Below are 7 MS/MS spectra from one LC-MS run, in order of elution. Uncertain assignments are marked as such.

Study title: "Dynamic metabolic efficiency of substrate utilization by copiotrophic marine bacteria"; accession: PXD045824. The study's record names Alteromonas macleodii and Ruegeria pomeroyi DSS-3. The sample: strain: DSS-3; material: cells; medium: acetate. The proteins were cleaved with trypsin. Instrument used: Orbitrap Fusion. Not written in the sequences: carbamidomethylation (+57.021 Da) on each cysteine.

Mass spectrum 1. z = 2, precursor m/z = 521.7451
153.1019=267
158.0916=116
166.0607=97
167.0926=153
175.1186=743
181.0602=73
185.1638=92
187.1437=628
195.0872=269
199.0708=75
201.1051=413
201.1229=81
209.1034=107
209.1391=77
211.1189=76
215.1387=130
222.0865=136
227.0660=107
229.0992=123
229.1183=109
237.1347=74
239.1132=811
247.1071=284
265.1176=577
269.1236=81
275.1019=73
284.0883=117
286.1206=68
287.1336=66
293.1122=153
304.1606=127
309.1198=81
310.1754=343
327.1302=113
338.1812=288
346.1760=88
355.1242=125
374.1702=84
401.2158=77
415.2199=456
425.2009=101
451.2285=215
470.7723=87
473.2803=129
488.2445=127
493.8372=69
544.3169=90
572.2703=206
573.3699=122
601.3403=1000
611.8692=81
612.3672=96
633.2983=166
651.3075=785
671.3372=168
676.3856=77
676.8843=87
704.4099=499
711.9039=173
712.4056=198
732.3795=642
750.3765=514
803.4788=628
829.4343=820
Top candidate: EYVEAFER
How sure: 99%
Theoretical neutral mass: 1041.4767 Da
Protein match: C4-dicarboxylate transport transcriptional regulatory protein DctD (dctD-1, Q5LS76)
Order taken from the database: E1-Y2, E4-A5
Fragment matches: 175.1186 -> y1 | 304.1606 -> y2 | 451.2285 -> y3 | 651.3075 -> y5 | 750.3765 -> y6 | 293.1122 -> b2 | 158.0916 -> y1-NH3 | 287.1336 -> y2-NH3 | 633.2983 -> y5-H2O | 275.1019 -> b2-H2O | 374.1702 -> b3-H2O | 265.1176 -> a2
Probably co-isolated: THVMTLLAR/2 at m/z 521.30, with 239.1132 -> b2 | 338.1812 -> b3 | 573.3699 -> y5 | 704.4099 -> y6 | 803.4788 -> y7

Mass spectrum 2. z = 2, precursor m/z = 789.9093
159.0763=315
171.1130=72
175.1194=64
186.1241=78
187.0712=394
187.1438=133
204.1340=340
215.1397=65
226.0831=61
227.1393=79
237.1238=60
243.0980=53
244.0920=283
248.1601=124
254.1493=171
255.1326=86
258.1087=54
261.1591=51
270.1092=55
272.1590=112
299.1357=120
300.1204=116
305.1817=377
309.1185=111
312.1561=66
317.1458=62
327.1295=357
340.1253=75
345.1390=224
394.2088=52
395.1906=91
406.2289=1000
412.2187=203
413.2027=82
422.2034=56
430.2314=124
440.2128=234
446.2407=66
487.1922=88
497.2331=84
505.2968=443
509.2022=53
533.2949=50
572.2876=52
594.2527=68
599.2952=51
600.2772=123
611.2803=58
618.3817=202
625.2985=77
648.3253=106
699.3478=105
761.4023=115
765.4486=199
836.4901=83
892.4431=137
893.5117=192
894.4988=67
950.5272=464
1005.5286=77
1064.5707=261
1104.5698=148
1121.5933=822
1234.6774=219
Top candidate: GEGTLGNGGAFLVTTGK
How sure: 99%
Theoretical neutral mass: 1577.8049 Da
Protein match: Phosphoenolpyruvate carboxykinase (ATP) (pckA, Q5LVJ2)
Order taken from the database: G16-K17
Fragment matches: 204.1340 -> y2 | 305.1817 -> y3 | 406.2289 -> y4 | 505.2968 -> y5 | 618.3817 -> y6 | 765.4486 -> y7 | 836.4901 -> y8 | 893.5117 -> y9 | 950.5272 -> y10 | 1064.5707 -> y11 | 1121.5933 -> y12 | 1234.6774 -> y13 | 761.4023 -> y16^2+ | 187.0712 -> b2 | 244.0920 -> b3 | 345.1390 -> b4 | 186.1241 -> y2-H2O | 1104.5698 -> y12-NH3 | 226.0831 -> b3-H2O | 327.1295 -> b4-H2O | 440.2128 -> b5-H2O | 497.2331 -> b6-H2O | 611.2803 -> b7-H2O | 159.0763 -> a2 | 317.1458 -> a4 | 171.1130 -> int. LG | 187.1438 -> int. TL-CO | 215.1397 -> int. TL | 254.1493 -> int. GTL-H2O | 261.1591 -> int. FL | 272.1590 -> int. GTL

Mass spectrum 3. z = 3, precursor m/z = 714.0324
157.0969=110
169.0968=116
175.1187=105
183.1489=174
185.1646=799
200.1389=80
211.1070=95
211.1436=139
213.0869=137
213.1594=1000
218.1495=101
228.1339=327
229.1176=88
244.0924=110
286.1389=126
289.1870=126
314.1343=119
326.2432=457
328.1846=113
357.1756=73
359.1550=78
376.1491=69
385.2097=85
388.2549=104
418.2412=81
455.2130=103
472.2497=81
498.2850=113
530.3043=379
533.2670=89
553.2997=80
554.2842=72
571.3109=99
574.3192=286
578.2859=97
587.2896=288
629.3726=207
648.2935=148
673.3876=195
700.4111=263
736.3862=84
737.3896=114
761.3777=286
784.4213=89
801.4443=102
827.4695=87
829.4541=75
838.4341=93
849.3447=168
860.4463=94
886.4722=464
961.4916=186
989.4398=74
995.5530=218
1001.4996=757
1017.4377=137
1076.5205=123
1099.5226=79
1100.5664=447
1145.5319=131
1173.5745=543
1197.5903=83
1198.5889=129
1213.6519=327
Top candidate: ANDNYRDPAKPAFATLTFK
How sure: 60%
Fragment matches: 827.4695 -> y7 | 995.5530 -> y9 | 498.2850 -> y9^2+ | 849.3447 -> b7 | 1017.4377 -> b9 | 1145.5319 -> b10 | 359.1550 -> b6-NH3^2+ | 989.4398 -> a9
Probably co-isolated: VILVDGEAVGAINR/2 at m/z 713.41, with 175.1187 -> y1 | 213.1594 -> b2 | 326.2432 -> b3 | 530.3043 -> y5 | 629.3726 -> y6 | 700.4111 -> y7 | 829.4541 -> y8 | 886.4722 -> y9 | 1001.4996 -> y10 | 1100.5664 -> y11 | 1213.6519 -> y12

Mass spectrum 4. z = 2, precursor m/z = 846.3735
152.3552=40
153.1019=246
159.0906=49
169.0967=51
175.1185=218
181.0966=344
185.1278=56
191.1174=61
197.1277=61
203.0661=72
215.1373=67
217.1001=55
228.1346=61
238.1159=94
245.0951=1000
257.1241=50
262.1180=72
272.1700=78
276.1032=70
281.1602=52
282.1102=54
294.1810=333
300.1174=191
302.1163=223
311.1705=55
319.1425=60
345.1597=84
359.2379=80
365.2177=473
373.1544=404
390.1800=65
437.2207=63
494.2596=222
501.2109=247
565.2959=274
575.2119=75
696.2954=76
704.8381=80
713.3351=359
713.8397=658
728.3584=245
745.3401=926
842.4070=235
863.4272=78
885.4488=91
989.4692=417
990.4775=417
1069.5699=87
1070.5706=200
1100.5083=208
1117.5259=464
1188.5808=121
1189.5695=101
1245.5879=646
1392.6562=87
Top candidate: SDPM[Oxidation]GAQFNYAEAFK
How sure: 99%
Theoretical neutral mass: 1690.7297 Da
Protein match: Catalase-peroxidase (katG, Q5LLG6)
Order taken from the database: S1-D2, G5-A6, F14-K15
Fragment matches: 294.1810 -> y2 | 365.2177 -> y3 | 494.2596 -> y4 | 565.2959 -> y5 | 728.3584 -> y6 | 842.4070 -> y7 | 989.4692 -> y8 | 1117.5259 -> y9 | 1245.5879 -> y11 | 745.3401 -> y13^2+ | 203.0661 -> b2 | 300.1174 -> b3 | 575.2119 -> b6 | 1100.5083 -> y9-NH3 | 282.1102 -> b3-H2O | 217.1001 -> int. PM[Oxidation]-CO | 245.0951 -> int. PM[Oxidation] | 257.1241 -> int. GAQ | 262.1180 -> int. FN | 276.1032 -> int. M[Oxidation]GA | 302.1163 -> int. PM[Oxidation]G | 373.1544 -> int. PM[Oxidation]GA | 501.2109 -> int. PM[Oxidation]GAQ | 990.4775 -> y8 iso1

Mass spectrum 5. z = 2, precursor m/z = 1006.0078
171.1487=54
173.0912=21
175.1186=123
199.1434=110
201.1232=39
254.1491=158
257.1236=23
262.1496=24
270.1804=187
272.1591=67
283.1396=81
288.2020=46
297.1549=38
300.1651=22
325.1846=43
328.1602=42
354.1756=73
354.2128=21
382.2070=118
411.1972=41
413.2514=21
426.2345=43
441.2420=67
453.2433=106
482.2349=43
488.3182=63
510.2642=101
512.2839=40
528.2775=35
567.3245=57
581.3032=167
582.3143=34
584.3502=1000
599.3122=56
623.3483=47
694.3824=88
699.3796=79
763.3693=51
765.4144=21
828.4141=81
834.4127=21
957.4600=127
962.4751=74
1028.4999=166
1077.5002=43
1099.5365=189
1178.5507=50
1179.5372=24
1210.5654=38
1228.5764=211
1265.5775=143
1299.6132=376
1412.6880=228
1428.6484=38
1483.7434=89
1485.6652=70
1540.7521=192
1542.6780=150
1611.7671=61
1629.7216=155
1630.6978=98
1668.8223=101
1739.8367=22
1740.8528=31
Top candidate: ATVAGAGALAEAAEEDPAQLR
How sure: 99%
Theoretical neutral mass: 2010.0018 Da
Protein match: Pyrroline-5-carboxylate reductase (proC, Q5LUZ1)
Order taken from the database: A1-T2, G5-A6, P17-Q19
Fragment matches: 175.1186 -> y1 | 288.2020 -> y2 | 584.3502 -> y5 | 699.3796 -> y6 | 828.4141 -> y7 | 957.4600 -> y8 | 1028.4999 -> y9 | 1099.5365 -> y10 | 1228.5764 -> y11 | 1299.6132 -> y12 | 1412.6880 -> y13 | 1483.7434 -> y14 | 1540.7521 -> y15 | 1668.8223 -> y17 | 1739.8367 -> y18 | 173.0912 -> b2 | 272.1591 -> b3 | 528.2775 -> b7 | 599.3122 -> b8 | 567.3245 -> y5-NH3 | 1210.5654 -> y11-H2O | 254.1491 -> b3-H2O | 325.1846 -> b4-H2O | 382.2070 -> b5-H2O | 453.2433 -> b6-H2O | 510.2642 -> b7-H2O | 581.3032 -> b8-H2O | 694.3824 -> b9-H2O | 765.4144 -> b10-H2O | 201.1232 -> int. TV | 257.1236 -> int. AGAG | 297.1549 -> int. PAQ | 1740.8528 -> y18 iso1
Probably co-isolated: VVALSGGYSTDQACDLLSR/2 at m/z 1006.49, with 199.1434 -> b2 | 262.1496 -> y2 | 270.1804 -> b3 | 488.3182 -> y4 | 763.3693 -> y6 | 834.4127 -> y7 | 962.4751 -> y8 | 1077.5002 -> y9 | 1178.5507 -> y10 | 1265.5775 -> y11 | 1485.6652 -> y13 | 1542.6780 -> y14 | 1629.7216 -> y15

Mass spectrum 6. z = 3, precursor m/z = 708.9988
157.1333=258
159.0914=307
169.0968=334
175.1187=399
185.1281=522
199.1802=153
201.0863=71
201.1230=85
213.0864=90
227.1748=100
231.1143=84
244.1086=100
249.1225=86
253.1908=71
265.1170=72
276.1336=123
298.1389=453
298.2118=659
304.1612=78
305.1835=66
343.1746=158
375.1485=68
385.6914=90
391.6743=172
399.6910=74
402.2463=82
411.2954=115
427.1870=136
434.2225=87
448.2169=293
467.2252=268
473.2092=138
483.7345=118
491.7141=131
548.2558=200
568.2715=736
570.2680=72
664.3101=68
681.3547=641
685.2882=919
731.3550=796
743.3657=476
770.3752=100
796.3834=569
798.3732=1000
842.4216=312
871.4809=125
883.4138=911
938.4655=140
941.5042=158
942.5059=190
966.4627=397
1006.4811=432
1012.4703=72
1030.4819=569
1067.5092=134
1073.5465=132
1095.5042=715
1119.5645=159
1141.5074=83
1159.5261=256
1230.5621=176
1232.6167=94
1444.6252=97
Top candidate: GGSDRPDLPAEFSDITYER
How sure: 99%
Theoretical neutral mass: 2123.9760 Da
Protein match: Peptidyl-prolyl cis-trans isomerase (SPO2233, Q5LR96)
Order taken from the database: G1-R5
Fragment matches: 175.1187 -> y1 | 304.1612 -> y2 | 467.2252 -> y3 | 568.2715 -> y4 | 681.3547 -> y5 | 796.3834 -> y6 | 883.4138 -> y7 | 1030.4819 -> y8 | 1159.5261 -> y9 | 1230.5621 -> y10 | 664.3101 -> y11^2+ | 473.2092 -> b5 | 570.2680 -> b6 | 685.2882 -> b7 | 798.3732 -> b8 | 399.6910 -> b8^2+ | 448.2169 -> b9^2+ | 966.4627 -> b10 | 483.7345 -> b10^2+ | 1095.5042 -> b11 | 548.2558 -> b11^2+ | 1444.6252 -> b14 | 1012.4703 -> y8-H2O | 1141.5074 -> y9-H2O | 770.3752 -> a8 | 938.4655 -> a10 | 1067.5092 -> a11 | 169.0968 -> int. PA | 201.0863 -> int. AE | 213.0864 -> int. PD | 265.1170 -> int. TY | 298.1389 -> int. PAE
Probably co-isolated: AILIFQPAEETGK/2 at m/z 708.89, with 185.1281 -> b2 | 298.2118 -> b3 | 305.1835 -> y3 | 411.2954 -> b4 | 434.2225 -> y4 | 731.3550 -> y7 | 1006.4811 -> y9 | 1119.5645 -> y10

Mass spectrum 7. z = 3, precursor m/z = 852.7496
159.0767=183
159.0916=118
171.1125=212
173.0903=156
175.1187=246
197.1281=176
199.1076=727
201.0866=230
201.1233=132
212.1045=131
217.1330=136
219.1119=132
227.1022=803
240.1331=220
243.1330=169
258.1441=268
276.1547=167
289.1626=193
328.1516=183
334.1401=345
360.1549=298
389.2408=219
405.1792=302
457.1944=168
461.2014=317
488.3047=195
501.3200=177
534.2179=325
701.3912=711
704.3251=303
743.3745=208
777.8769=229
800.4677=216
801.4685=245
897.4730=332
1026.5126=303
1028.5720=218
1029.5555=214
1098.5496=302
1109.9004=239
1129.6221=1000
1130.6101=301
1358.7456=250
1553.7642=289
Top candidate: DAFAELGLSVPETEAEFFDVLEK
How sure: 90%
Theoretical neutral mass: 2555.2319 Da
Protein match: Probable sugar-binding periplasmic protein (SPO1839, Q5LSC9)
Order taken from the database: D1-F3, L6-G7, L8-V10, P11-A15, F17-D19, E22-K23
Fragment matches: 276.1547 -> y2 | 389.2408 -> y3 | 488.3047 -> y4 | 897.4730 -> y7 | 1026.5126 -> y8 | 1553.7642 -> y13 | 334.1401 -> b3 | 405.1792 -> b4 | 534.2179 -> b5 | 704.3251 -> b7 | 258.1441 -> y2-H2O | 159.0767 -> a2 | 328.1516 -> int. PET | 457.1944 -> int. PETE
Probably co-isolated: TPFDLTDLVAELVNR/2 at m/z 851.96, with 175.1187 -> y1 | 199.1076 -> b2 | 289.1626 -> y2 | 461.2014 -> b4 | 701.3912 -> y6 | 800.4677 -> y7 | 1028.5720 -> y9 | 1129.6221 -> y10